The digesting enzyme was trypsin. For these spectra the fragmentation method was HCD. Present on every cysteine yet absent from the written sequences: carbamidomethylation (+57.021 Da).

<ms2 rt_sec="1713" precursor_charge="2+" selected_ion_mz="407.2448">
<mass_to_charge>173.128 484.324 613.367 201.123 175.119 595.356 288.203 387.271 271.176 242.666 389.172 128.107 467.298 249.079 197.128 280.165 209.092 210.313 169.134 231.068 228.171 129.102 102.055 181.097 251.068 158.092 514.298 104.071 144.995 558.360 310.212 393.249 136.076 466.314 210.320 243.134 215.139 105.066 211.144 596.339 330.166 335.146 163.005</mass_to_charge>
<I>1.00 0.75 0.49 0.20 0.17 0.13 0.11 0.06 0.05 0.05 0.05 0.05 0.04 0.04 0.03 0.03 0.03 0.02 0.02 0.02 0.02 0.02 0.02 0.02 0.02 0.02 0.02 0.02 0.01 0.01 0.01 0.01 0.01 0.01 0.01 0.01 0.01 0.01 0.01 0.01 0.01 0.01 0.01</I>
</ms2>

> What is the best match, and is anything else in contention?
SIEPVLR
Match confidence: near certain

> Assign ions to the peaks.
- immonium E, 102.055
- y1-NH3, 158.092
- internal PV-CO, 169.134
- a2, 173.128
- y1, 175.119
- internal PV, 197.128
- b2, 201.123
- internal IE-CO, 215.139
- y4++, 242.666
- internal IE, 243.134
- y2-NH3, 271.176
- y2, 288.203
- internal PVL, 310.212
- b3, 330.166
- y3, 387.271
- y4-H2O, 466.314
- y4-NH3, 467.298
- y4, 484.324
- y5-H2O, 595.356
- y5-NH3, 596.339
- y5, 613.367